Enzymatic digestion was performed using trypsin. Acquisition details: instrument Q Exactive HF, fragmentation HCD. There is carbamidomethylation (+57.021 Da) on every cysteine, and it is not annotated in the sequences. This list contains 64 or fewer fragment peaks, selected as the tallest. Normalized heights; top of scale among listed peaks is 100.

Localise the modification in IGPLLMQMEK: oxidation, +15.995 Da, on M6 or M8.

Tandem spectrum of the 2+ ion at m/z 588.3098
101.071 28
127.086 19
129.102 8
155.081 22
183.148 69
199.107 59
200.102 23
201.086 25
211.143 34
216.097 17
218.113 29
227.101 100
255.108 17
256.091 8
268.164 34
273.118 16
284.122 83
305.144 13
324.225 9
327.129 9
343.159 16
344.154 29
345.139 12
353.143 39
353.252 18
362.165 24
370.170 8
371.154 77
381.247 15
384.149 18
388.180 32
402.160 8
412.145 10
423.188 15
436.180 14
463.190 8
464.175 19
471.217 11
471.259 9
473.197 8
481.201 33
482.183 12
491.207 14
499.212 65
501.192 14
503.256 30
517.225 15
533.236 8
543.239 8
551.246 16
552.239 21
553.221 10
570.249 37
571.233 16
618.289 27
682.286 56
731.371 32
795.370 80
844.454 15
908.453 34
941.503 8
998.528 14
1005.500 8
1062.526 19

The ions y3 at 423.188 and y4 at 551.246 fit M8 and not M6. It sits on M8: IGPLLMQM(+15.99)EK.

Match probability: 0.99
Annotation: 795.37 is y6; 682.29 is y5; 908.45 is y7; 268.16 is b3; 731.37 is y6-CH4SO; 503.26 is y8++; 101.07 is Q immonium; 618.29 is y5-CH4SO; 1062.53 is y9; 353.25 is a4; 551.25 is y4; 844.45 is y7-CH4SO; 381.25 is b4; 423.19 is y3; 998.53 is y9-CH4SO; 471.26 is y8-CH4SO++; 941.50 is y8-CH4SO; 533.24 is y4-H2O; 1005.50 is y8; 129.10 is y1-H2O